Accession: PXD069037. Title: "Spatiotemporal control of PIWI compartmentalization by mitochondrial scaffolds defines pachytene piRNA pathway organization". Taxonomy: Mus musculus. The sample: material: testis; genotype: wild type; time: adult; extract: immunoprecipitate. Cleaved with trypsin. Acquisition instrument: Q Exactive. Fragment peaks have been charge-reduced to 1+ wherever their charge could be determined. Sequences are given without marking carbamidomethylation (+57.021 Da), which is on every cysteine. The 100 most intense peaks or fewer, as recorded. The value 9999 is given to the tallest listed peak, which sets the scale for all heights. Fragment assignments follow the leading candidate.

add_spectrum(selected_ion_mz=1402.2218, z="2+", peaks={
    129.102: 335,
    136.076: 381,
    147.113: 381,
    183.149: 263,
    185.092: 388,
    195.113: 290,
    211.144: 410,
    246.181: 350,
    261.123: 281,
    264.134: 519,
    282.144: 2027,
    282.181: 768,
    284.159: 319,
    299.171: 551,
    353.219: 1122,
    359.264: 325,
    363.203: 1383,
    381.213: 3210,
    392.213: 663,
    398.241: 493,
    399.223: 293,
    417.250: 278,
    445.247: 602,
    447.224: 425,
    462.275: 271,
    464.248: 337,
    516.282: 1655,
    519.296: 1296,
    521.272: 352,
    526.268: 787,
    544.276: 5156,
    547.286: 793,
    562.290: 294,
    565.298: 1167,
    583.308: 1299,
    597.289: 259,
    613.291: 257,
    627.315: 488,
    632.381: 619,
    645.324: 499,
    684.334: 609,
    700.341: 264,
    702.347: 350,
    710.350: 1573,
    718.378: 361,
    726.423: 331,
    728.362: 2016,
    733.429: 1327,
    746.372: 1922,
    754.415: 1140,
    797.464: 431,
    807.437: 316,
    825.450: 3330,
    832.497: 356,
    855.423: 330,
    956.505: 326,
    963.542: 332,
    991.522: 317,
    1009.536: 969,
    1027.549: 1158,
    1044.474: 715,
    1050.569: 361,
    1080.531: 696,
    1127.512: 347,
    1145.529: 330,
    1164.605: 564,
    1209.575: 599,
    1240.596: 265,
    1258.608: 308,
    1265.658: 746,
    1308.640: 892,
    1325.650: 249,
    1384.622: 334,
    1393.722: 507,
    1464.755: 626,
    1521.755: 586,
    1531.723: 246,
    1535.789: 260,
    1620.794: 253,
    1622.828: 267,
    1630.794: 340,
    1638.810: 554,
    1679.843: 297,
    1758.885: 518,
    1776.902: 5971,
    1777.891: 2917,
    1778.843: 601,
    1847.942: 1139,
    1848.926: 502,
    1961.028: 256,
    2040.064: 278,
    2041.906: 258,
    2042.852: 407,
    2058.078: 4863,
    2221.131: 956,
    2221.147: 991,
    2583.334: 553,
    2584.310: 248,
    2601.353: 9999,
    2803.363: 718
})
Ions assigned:
129.102  y1-18
147.113  y1
392.213  y4
1080.531  y10
1209.575  y11
1265.658  b12-17
1308.640  y12
1521.755  y14
Ranking:
1. SGIQVRLGEDNINVVEGNEQFISASK [possible, 55%]